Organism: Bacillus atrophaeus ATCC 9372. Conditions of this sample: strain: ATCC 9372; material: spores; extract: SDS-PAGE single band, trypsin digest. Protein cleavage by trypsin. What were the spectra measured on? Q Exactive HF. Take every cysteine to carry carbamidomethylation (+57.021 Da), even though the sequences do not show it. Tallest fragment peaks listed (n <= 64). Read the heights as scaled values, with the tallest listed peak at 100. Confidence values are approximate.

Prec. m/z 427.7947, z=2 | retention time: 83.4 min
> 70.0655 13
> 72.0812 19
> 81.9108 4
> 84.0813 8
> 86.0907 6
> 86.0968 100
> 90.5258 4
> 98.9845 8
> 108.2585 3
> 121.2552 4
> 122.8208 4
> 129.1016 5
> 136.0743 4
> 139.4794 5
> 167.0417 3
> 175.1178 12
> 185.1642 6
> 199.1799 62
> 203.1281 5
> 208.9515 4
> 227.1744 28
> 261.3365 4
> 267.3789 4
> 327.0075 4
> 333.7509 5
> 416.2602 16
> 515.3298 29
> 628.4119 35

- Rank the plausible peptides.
  LLIVLQR (0.99)

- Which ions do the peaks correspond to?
  - imm V, 72.08
- imm L/I, 86.10
- y1, 175.12
- a2, 199.18
- b2, 227.17
- y3, 416.26
- y4, 515.33
- y5, 628.41

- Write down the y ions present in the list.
  y1, y3, y4 and y5.